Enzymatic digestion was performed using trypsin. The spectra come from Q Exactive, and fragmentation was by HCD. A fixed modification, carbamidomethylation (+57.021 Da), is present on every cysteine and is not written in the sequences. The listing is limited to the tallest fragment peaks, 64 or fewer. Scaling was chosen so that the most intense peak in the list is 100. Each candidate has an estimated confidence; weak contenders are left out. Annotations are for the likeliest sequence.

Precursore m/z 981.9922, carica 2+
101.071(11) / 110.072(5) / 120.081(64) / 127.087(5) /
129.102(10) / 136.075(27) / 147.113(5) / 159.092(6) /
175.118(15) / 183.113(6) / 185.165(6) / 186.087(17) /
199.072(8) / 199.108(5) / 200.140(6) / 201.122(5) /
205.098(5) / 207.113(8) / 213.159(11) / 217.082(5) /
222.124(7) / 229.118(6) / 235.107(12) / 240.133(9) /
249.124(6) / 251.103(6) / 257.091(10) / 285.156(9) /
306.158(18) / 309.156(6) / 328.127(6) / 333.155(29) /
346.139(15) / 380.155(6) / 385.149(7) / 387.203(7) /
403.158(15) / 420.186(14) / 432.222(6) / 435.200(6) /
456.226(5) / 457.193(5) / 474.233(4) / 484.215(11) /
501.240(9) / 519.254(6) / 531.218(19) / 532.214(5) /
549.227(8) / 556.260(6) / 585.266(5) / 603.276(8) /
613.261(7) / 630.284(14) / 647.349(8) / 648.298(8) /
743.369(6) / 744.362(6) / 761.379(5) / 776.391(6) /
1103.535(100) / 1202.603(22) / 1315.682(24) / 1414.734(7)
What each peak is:
ion	m/z
y1 +R	175.118
y2 +M	306.158
y3 +E	435.200
y5 +VI	647.349
y6 +E	776.391
y9 +PTE	1103.535
y10 +V	1202.603
y11 +L	1315.682
y12 +V	1414.734
b2 +ES	217.082
b5 +FGQ	549.227
b6 +V	648.298
b7 +L	761.379
b2-18	199.072
b3-18	346.139
b4-18	403.158
b5-18	531.218
b6-18	630.284
b7-18	743.369
b7-17	744.362
internal VL-28	185.165
internal GQ	186.087
internal PT	199.108
internal EV-28	201.122
internal FG	205.098
internal SF-28	207.113
internal VL	213.159
internal EV	229.118
internal SF	235.107
internal GQV	285.156
internal FGQ	333.155
internal SFGQ	420.186
internal FGQV	432.222
internal PTEE	457.193
internal PTEEV	556.260
imm(Q)	101.071
imm(F)	120.081
Putative peptide: ESFGQVLVPTEEVIEMR
Confidence: very strong, 99%
Formula: C86H139N21O29S | Monoisotopic mass: 1961.9768 Da | Intensity explained: 73% | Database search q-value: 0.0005 | Residues the ladder does not order: E1-S2, F3-Q5, P9-E11, V13-I14